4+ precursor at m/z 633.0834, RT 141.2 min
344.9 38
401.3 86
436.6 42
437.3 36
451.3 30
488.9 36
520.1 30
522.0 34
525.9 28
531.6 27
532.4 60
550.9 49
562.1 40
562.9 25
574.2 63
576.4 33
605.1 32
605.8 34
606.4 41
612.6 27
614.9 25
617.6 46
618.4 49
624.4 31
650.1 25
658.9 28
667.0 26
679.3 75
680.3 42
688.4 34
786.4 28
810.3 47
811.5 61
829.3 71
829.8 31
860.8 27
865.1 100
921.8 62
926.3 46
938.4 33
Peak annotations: y4 at 532.4; y5 at 679.3; y6 at 810.3; y7 at 938.4; y12^2 at 786.4; y13^2 at 829.3; y14^2 at 865.1; y15^2 at 921.8; b4 at 688.4; b10^2 at 658.9; b13^2 at 860.8; b14^2 at 926.3; b10-18^2 at 650.1; y5+i at 680.3
First choice: (tmtpro)-LQAALASTQQFQQMFDELR [0.99]
Theoretical neutral mass: 2528.3018 Da; Precursor error: +1.1 ppm; Measured neutral mass: 2528.304 Da; Order not fixed by the main ion series: L1-A4, T8-Q10, F11-Q12, D16-R19

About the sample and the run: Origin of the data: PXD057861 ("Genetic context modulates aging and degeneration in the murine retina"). Organism of origin: Mus musculus. Recorded for this sample: material: retina; mixed conditions: nine mouse strains at 4, 12 and 18 months, both sexes, plus pooled carrier channel. Digestion: trypsin. Fragmentation was carried out by CID, with Orbitrap Eclipse as the instrument. Low-resolution MS/MS; allow 0.5 m/z on fragment masses.